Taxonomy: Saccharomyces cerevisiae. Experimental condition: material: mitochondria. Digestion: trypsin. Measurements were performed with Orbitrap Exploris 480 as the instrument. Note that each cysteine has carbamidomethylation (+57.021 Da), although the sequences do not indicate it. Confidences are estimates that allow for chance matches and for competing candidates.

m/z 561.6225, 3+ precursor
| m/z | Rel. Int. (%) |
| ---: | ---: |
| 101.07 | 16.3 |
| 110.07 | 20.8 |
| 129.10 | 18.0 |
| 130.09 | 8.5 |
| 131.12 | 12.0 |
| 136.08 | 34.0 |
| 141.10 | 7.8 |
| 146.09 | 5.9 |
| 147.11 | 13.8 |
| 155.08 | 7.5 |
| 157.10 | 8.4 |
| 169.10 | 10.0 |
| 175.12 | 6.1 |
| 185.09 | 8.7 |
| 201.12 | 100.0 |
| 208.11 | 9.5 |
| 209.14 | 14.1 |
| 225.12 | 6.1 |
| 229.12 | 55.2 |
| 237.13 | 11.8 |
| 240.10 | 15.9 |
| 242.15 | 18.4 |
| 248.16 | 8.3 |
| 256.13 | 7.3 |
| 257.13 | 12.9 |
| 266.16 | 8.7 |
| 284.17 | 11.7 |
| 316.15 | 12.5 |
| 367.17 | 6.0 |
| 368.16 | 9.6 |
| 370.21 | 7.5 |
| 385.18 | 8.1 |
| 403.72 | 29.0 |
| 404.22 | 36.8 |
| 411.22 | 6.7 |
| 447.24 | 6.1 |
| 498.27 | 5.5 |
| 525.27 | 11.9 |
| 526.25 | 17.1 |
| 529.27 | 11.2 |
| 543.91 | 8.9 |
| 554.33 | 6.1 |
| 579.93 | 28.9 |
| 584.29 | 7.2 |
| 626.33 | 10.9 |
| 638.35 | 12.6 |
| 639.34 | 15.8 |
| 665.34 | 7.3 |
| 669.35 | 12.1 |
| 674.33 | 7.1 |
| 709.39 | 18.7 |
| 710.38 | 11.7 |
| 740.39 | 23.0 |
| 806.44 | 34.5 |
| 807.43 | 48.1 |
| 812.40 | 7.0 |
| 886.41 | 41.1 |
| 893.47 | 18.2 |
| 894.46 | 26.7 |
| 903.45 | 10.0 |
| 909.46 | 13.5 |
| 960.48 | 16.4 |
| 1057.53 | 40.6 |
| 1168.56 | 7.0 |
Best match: unidentified